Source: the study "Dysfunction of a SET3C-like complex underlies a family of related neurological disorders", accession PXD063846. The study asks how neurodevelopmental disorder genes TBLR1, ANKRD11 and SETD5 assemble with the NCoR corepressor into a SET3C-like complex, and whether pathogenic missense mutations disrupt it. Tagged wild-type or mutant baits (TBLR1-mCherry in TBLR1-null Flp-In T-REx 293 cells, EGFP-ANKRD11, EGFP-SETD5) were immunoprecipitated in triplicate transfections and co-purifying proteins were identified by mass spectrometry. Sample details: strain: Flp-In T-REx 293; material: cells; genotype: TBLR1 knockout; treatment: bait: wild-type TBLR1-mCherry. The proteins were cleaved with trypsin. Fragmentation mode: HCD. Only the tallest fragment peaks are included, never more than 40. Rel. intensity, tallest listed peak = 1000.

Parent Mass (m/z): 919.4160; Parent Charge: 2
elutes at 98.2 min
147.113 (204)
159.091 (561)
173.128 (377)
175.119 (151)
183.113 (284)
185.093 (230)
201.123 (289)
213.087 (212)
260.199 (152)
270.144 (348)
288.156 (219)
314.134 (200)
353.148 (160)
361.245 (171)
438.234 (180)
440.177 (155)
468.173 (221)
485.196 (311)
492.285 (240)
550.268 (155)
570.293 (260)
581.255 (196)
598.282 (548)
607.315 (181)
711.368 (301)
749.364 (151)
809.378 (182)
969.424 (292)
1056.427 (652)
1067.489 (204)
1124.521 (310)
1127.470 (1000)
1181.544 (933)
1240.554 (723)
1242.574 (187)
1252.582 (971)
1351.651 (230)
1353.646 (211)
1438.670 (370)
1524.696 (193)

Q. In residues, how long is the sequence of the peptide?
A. A total of 17 residues.

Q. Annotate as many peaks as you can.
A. 147.113 (y1), 185.093 (a2), 213.087 (b2), 260.199 (y2), 314.134 (b3), 353.148 (b4-H2O), 361.245 (y3), 468.173 (b5-NH3), 485.196 (b5), 492.285 (y4), 581.255 (b6-NH3), 598.282 (b6), 607.315 (y5), 711.368 (b7), 809.378 (y7), 1056.427 (y9), 1127.470 (y10), 1240.554 (y11), 1353.646 (y12), 1524.696 (y14)

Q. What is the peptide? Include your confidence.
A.
1) DPTGNLLASC[+57.0215]SDDMTLK [very high, 99%]

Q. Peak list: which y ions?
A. y1, y2, y3, y4, y5, y7, y9, y10, y11, y12 and y14.